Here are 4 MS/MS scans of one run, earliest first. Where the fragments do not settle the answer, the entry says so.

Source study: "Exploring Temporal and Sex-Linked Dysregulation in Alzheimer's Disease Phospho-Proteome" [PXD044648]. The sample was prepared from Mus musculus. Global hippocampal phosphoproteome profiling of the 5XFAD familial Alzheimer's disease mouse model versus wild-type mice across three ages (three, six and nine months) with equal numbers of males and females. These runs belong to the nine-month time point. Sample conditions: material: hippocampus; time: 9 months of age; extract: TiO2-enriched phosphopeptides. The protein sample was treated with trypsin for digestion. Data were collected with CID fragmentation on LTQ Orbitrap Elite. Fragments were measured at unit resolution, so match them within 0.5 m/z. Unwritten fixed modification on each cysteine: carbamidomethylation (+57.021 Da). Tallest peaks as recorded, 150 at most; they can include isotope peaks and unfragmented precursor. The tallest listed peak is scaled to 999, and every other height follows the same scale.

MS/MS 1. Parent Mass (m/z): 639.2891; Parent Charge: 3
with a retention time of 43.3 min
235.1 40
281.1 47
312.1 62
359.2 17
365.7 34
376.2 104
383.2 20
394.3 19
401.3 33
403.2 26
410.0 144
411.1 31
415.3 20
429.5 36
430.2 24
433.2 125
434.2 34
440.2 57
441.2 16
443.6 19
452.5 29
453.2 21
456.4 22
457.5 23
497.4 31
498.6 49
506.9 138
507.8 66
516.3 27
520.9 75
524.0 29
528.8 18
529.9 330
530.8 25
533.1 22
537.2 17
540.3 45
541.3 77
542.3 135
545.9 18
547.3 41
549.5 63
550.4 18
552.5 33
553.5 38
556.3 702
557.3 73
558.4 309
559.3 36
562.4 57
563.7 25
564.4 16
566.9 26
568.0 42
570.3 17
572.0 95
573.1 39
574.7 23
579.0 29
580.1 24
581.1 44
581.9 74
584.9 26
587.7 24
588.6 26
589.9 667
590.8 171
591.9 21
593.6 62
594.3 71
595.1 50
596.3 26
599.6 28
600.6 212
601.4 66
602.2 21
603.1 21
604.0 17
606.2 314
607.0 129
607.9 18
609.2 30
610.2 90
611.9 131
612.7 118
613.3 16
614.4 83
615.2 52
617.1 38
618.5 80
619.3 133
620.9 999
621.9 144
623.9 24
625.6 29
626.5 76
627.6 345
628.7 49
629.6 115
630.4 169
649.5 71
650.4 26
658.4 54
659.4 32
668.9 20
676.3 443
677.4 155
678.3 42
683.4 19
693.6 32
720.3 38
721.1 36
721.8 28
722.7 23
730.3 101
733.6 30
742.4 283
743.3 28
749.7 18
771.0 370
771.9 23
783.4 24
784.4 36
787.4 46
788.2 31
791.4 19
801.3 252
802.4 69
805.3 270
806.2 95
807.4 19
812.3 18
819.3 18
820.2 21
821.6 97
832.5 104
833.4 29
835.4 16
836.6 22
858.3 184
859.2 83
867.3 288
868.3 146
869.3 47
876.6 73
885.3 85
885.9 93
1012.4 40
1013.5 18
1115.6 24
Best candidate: HPS(ph)SQLAGPGVEGGEGTQK
Certainty: 0.55
Alternatives: HPSS(ph)QLAGPGVEGGEGTQK (0.45)
The site of the modification is ambiguous.
Protein match: Proline-rich transmembrane protein 2 (Prrt2, E9PUL5)
Fragment annotation under the best match:
376.2: y3
433.2: y4
619.3: y6
676.3: y7
805.3: y8
529.9: y11²⁺
558.4: y12²⁺
235.1: b2
617.1: b5
730.3: b6
801.3: b7
858.3: b8
1012.4: b10
506.9: b10²⁺
556.3: b11²⁺
620.9: b12²⁺
742.4: b15²⁺
771.0: b16²⁺
821.6: b17²⁺
885.3: b18²⁺
832.5: y17-H2O²⁺
1013.5: b11-H3PO4
572.0: b12-H3PO4²⁺
611.9: b12-H2O²⁺
721.8: b16-H3PO4²⁺
606.2: p-H3PO4³⁺
434.2: y4 isotope
677.4: y7 isotope
802.4: b7 isotope
806.2: y8 isotope
859.2: b8 isotope

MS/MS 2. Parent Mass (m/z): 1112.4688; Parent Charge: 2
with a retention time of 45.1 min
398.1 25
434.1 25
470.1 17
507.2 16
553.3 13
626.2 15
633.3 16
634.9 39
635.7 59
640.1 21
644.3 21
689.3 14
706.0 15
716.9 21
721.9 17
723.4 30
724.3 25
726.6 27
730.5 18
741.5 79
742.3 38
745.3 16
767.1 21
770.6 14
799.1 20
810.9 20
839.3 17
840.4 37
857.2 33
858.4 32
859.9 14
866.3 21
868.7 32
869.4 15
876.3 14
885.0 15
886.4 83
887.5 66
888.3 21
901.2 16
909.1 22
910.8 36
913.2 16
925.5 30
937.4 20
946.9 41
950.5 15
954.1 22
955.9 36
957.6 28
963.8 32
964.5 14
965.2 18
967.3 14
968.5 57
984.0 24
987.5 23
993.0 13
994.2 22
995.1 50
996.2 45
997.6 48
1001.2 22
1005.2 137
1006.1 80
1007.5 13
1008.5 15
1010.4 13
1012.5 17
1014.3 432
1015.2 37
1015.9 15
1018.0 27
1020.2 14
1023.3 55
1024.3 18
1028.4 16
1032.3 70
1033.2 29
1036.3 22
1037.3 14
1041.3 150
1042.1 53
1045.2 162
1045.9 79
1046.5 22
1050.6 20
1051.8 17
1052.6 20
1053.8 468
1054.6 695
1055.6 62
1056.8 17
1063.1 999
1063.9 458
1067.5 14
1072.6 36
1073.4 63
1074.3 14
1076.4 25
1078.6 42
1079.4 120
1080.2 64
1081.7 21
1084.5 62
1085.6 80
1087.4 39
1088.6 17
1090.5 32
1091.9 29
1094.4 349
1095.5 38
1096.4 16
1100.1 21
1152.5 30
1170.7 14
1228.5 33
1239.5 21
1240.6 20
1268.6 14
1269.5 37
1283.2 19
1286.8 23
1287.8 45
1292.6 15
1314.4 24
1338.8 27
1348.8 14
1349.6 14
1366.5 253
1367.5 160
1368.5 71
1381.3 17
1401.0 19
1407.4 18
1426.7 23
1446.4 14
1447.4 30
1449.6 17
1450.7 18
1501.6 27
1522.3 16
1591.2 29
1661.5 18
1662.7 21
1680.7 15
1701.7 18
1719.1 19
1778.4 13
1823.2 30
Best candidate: DTASLS(ph)TTPSES(ph)PRAQATSR at M+1
Certainty: 0.25
Alternatives: DTAS(ph)LSTTPSES(ph)PRAQATSR at M+1 (0.15); DTASLSTT(ph)PSES(ph)PRAQATSR at M+1 (0.05)
The site of the modification is ambiguous.
Fragment annotation under the best match:
434.1: y4
886.4: y8
1269.5: y11
1366.5: y12
1054.6: y19²⁺
857.2: b8
1041.3: b10
1084.5: y10-H3PO4
1005.2: y19-H3PO4²⁺
1045.2: y19-H2O²⁺
1023.3: b10-H2O
1072.6: b11-H3PO4
1239.5: b12-H3PO4
1063.1: p-H3PO4²⁺
1024.3: b10-H2O isotope
1240.6: b12-H3PO4 isotope
1367.5: y12 isotope

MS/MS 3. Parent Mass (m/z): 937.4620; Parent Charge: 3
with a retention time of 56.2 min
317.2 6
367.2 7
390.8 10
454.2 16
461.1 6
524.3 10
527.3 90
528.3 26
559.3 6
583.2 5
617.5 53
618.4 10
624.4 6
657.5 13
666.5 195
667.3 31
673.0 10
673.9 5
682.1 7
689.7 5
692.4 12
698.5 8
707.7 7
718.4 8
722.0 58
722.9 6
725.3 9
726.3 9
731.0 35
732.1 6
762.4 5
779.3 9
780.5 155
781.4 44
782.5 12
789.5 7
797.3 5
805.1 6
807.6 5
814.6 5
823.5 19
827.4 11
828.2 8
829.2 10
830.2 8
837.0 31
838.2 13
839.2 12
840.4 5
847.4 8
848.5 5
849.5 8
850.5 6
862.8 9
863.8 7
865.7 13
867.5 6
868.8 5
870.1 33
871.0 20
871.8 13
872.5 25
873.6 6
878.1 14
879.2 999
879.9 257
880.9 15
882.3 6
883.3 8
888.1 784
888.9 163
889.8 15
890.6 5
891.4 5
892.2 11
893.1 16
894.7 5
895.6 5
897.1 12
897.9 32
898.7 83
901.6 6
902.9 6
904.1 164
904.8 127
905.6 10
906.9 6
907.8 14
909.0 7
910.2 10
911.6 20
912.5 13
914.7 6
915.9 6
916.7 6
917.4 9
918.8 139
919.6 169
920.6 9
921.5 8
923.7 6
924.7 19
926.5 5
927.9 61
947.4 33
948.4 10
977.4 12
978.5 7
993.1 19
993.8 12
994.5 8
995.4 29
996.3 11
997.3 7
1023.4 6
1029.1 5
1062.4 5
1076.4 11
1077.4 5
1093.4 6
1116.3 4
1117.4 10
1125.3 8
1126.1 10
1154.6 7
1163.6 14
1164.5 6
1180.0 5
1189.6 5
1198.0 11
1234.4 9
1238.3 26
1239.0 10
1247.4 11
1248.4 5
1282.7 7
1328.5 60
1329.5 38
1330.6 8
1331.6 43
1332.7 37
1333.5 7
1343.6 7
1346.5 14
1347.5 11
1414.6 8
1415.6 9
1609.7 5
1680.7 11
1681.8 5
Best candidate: APAPAAPAAAEPQAEAPAAAASS(ph)EQSVAVK at M+1
Certainty: 0.20
Alternatives: APAPAAPAAAEPQAEAPAAAASSEQS(ph)VAVK at M+1 (0.20); APAPAAPAAAEPQAEAPAAAAS(ph)SEQSVAVK at M+1 (0.10); LLNLYIKRAQTTNSNSSSSSDVSTHS (0.05)
Fragment annotation under the best match:
898.7: b21²⁺
1238.3: b27-H2O²⁺
904.8: p-H3PO4³⁺

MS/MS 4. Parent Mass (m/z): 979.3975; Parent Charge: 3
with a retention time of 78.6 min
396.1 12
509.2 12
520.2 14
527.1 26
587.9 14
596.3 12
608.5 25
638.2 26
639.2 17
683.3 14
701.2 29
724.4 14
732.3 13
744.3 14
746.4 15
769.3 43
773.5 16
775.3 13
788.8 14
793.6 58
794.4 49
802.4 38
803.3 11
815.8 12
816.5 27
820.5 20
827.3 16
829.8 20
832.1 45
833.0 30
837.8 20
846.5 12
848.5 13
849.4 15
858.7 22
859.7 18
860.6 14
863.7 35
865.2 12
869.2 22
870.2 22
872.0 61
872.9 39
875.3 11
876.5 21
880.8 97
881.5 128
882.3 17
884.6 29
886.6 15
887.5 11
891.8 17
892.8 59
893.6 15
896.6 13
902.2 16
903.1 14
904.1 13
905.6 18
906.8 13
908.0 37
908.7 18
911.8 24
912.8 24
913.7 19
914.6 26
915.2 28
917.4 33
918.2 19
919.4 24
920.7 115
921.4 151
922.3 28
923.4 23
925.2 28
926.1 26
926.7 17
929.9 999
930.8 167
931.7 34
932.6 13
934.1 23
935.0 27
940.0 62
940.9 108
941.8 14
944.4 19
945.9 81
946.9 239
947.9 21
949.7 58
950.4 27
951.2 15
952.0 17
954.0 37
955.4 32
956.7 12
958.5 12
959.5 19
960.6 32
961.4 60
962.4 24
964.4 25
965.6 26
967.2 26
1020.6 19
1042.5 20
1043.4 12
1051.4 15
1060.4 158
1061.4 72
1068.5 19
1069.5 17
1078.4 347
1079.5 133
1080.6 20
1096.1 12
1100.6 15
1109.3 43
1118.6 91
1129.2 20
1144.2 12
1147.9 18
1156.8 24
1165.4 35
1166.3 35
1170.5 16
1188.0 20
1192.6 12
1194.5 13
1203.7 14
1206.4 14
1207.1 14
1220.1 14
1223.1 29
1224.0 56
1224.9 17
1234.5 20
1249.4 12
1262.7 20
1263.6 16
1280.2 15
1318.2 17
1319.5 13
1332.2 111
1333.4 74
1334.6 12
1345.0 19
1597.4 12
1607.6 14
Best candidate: TEATQGLDYVPSAGTIS(ph)PTS(ph)S(ph)LEEDK
Certainty: 0.75
Alternatives: TEATQGLDYVPSAGTIS(ph)PT(ph)SS(ph)LEEDK (0.10); TEATQGLDYVPSAGT(ph)ISPTS(ph)S(ph)LEEDK (0.05)
The site of the modification is ambiguous.
Protein match: Microtubule-associated protein 1A (Map1a, Q9QYR6)
Fragment annotation under the best match:
967.2: y7
1165.4: y9
1332.2: y10
802.4: y13²⁺
881.5: y15²⁺
929.9: y16²⁺
1118.6: y19²⁺
701.2: b7
1078.4: b10
869.2: y7-H3PO4
880.8: y16-H3PO4²⁺
920.7: y16-H2O²⁺
961.4: b9-H2O
946.9: p-H3PO4³⁺
962.4: b9-H2O isotope
1079.5: b10 isotope